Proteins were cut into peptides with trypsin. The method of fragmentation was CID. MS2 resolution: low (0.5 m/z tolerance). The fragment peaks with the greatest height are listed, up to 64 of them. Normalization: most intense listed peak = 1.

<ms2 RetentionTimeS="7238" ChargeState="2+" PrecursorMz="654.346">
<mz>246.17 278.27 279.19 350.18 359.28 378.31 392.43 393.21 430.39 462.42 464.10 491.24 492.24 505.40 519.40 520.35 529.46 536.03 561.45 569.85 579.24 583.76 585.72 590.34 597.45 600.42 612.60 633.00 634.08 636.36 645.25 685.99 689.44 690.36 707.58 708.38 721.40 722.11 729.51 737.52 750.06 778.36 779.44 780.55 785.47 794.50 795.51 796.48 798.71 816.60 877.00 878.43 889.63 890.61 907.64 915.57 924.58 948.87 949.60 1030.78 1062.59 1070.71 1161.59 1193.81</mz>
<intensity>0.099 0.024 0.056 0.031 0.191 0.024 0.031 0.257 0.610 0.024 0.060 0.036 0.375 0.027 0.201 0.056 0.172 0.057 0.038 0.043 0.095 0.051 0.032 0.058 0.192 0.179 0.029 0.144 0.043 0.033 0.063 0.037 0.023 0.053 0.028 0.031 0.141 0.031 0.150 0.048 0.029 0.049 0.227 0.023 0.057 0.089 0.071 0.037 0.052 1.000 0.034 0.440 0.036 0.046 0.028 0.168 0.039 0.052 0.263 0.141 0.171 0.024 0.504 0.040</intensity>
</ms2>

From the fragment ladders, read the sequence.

The neutral mass of the precursor (m/z 654.346, 2+) is 1306.677 Da.

The y-ion series, read from the C-terminus, with a start of 19.018 (water plus a proton):
y2 246.17: +227.15 = perhaps A + R, or K/Q + V, or L/I + N (order unknown)
y3 359.28: +113.11 = L/I
y4 430.39: +71.11 = A
y5 529.46: +99.07 = V
y6 600.42: +70.96 = A
y7 729.51: +129.09 = E
y8 816.60: +87.09 = S
y9 915.57: +98.97 = V
y10 1030.78: +115.21 = D
y11 1193.81: +163.03 = Y
Last y ion to MH+: 113.87 = maybe N, or G + G

b ladder (N-terminus first), start = proton (1.007):
b2 278.27: +277.26 = perhaps N + Y (order unknown)
b3 393.21: +114.94 = D
b4 492.24: +99.03 = V
b5 579.24: +87.00 = S
b6 708.38: +129.14 = E
b7 779.44: +71.06 = A
b8 878.43: +98.99 = V
b9 949.60: +71.17 = A
b10 1062.59: +112.99 = L/I
b11 1161.59: +99.00 = V
Subtract the last b ion from the whole peptide (MH+, less water): 128.08 = K/Q

These steps get as far as [gap 113.87]YDVSEAVALV(K/Q), leaving the gaps open. L = Leu or Ile.

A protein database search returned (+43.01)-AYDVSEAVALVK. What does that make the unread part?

(+43.01)-A weighs 114.043, for the gap of 113.87.
Peptide mass: 1306.677 Da (calculated).

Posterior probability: 90%
Ion assignments: 246.17 = y2; 278.27 = b2; 359.28 = y3; 393.21 = b3; 430.39 = y4; 492.24 = b4; 529.46 = y5; 579.24 = b5; 597.45 = y11(2+); 600.42 = y6; 690.36 = b6-H2O; 708.38 = b6; 729.51 = y7; 779.44 = b7; 780.55 = b7+i; 816.60 = y8; 878.43 = b8; 915.57 = y9; 949.60 = b9; 1030.78 = y10; 1062.59 = b10; 1161.59 = b11; 1193.81 = y11